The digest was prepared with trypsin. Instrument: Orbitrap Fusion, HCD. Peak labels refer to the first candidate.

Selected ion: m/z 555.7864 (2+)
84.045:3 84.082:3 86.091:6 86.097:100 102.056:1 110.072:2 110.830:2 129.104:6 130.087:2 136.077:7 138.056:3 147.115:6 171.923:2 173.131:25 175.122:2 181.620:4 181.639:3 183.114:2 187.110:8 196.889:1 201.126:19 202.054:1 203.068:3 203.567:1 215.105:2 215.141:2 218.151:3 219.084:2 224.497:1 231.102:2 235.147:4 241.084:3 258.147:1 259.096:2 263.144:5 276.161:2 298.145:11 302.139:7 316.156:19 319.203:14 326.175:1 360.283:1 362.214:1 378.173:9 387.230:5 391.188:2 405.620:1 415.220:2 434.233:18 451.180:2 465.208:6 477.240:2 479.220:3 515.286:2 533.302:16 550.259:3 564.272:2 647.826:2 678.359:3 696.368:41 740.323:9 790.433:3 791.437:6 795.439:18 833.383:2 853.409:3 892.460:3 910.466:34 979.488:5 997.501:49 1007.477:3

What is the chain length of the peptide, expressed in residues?
Its length is 10 residues.

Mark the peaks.
84.082 imm K-NH3; 86.097 imm L/I; 129.104 y1-H2O; 130.087 y1-NH3; 136.077 imm Y; 147.115 y1; 173.131 a2; 183.114 b2-H2O; 187.110 int DV-CO; 201.126 b2; 203.068 int SD; 215.105 int DV; 218.151 y2; 235.147 int VY-CO; 258.147 y5-H2O(2+); 263.144 int VY; 298.145 b3-H2O; 302.139 int SDV; 316.156 b3; 319.203 y3; 362.214 int VYV; 378.173 int DVY; 434.233 y4; 465.208 int SDVY; 477.240 int DVYV; 479.220 int YVDT; 515.286 y5-H2O; 533.302 y5; 678.359 y6-H2O; 696.368 y6; 795.439 y7; 892.460 y8-H2O; 910.466 y8; 979.488 y9-H2O; 997.501 y9

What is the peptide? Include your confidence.
ISDVYVDTAK
Reliability: firm, 99%

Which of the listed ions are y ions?
y1, y2, y3, y4, y5, y6, y7, y8 and y9.

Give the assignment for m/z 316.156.
The peak at m/z 316.156 is b3: the first 3 residues (ISD), charge 1+.